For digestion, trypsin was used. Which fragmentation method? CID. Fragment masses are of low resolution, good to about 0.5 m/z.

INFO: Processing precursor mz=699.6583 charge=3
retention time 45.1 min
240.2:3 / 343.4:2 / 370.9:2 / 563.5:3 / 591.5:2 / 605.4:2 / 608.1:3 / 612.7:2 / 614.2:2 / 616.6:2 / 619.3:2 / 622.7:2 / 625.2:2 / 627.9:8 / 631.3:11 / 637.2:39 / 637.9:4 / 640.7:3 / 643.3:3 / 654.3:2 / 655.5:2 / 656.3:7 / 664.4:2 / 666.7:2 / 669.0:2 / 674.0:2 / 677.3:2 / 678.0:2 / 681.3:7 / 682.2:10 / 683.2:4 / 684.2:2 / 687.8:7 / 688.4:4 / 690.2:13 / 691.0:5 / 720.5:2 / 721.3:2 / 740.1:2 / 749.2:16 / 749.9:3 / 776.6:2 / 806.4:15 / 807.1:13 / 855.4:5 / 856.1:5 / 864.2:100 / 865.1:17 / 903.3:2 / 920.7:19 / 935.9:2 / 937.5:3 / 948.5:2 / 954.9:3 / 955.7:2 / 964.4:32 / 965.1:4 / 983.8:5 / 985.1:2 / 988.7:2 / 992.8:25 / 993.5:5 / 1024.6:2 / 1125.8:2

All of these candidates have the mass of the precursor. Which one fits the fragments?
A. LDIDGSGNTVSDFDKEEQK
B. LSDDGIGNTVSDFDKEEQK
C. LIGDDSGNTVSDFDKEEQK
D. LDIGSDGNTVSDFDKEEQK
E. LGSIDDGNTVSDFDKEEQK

LGSIDDGNTVSDFDKEEQK, option E. Per candidate, the matched b and y ions number 7 for A, 8 for B, 8 for C, 8 for D and 12 for E.

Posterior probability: 99%
Ion assignments:
b3-H2O	240.2
y9^2	563.5
y10^2	612.7
y17-H2O^3	637.2
y12^2	720.5
y13^2	749.2
y14^2	806.4
y15^2	864.2
y16^2	920.7
y17^2	964.4
y18^2	992.8